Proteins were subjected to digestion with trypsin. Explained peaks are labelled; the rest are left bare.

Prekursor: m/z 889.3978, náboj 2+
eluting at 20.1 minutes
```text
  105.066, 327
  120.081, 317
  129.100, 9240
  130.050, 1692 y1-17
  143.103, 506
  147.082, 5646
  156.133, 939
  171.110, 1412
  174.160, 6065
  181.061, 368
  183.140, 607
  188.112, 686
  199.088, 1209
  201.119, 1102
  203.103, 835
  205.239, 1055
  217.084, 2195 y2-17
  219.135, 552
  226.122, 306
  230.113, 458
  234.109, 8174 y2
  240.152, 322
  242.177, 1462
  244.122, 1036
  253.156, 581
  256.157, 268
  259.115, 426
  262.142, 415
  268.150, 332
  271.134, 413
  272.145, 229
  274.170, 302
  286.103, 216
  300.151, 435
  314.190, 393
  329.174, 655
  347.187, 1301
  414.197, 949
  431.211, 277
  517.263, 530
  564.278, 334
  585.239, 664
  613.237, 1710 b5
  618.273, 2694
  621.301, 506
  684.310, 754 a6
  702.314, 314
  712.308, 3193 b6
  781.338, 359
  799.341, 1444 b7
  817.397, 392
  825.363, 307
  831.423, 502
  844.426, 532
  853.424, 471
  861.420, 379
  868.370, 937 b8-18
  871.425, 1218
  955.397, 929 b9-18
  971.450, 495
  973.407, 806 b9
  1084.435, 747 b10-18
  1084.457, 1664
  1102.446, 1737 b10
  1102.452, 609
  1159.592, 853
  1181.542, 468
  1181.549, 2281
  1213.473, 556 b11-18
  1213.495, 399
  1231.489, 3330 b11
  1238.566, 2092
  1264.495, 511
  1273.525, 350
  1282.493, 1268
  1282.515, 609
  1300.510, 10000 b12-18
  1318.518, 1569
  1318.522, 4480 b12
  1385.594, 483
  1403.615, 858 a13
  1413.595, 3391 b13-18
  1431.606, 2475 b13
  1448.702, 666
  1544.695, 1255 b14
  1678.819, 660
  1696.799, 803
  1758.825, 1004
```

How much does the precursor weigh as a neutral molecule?
Evaluating 2 × (m/z − 1.00728) gives 1776.781 Da.

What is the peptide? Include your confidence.
NTMEHVSSSEESIISQ
Probability correct: 0.99